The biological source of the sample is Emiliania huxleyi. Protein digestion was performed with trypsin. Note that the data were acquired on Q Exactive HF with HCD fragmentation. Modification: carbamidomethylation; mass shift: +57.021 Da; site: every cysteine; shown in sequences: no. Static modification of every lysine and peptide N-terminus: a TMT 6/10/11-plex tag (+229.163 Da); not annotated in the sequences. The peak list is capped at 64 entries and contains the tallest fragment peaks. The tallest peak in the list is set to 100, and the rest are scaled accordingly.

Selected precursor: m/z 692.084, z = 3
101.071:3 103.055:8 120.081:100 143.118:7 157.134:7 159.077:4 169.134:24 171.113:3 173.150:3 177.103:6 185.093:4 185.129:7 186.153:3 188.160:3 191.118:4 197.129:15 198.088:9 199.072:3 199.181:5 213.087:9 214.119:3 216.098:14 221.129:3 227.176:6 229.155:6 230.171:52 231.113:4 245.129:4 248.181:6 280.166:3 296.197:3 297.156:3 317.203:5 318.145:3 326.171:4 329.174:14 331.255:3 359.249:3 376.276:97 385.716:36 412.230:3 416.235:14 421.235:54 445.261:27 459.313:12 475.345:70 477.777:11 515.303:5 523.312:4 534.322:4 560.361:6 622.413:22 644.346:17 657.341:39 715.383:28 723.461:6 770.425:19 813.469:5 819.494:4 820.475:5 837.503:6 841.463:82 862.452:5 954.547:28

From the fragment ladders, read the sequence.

Taking the precursor at m/z 692.084 with its charge of 3+, we get a neutral mass of 2073.230 Da.

Reading from the C-terminal end, the y series starts at water plus a proton (19.018):
y1 376.276: +357.258 = K(+229.16)
y2 475.345: +99.069 = V
y3 622.413: +147.068 = F
y4 723.461: +101.048 = T
y5 837.503: +114.042 = N
Last y -> MH+ (whole peptide): 1236.73 = an unread stretch

We read the b series from the N-terminus, starting from a proton (1.007):
b1 317.203: +316.196 = S with the terminal +229.16
b2 445.261: +128.058 = Q
b4 657.341: +212.080 = tentatively D + P, order unknown
b5 770.425: +113.084 = L/I
b6 841.463: +71.038 = A
b7 954.547: +113.084 = L/I

Across the two ladders, b 954.547 to the complement of y 837.503: 283.19 = an unread stretch

Partial sequence: SQ<212.080>LAL<283.19>NTFVK. I and L are not distinguished.

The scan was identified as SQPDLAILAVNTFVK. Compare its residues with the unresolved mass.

Gap 212.080 -> PD (212.080)
Gap 283.19 -> LAV (283.190)
Peptide mass: 2073.224 Da (calculated).

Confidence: 99%
Peak identities: 120.081 [Imm-F] | 376.276 [y1] | 841.463 [b6] | 475.345 [y2] | 230.171 [intact tag] | 657.341 [b4] | 954.547 [b7] | 445.261 [b2] | 622.413 [y3] | 770.425 [b5] | 216.098 [internal-NT] | 198.088 [internal-NT-H2O] | 213.087 [internal-PD] | 185.129 [internal-LA] | 143.118 [internal-AV-CO] | 157.134 [internal-LA-CO] | 723.461 [y4] | 227.176 [internal-IL] | 837.503 [y5] | 317.203 [b1] | 820.475 [y5-NH3] | 813.469 [a6] | 199.181 [internal-IL-CO] | 185.093 [internal-PD-CO] | 326.171 [internal-PDL] | 819.494 [y5-H2O] | 101.071 [Imm-Q] | 214.119 [internal-VN] | 171.113 [internal-AV] | 359.249 [y1-NH3]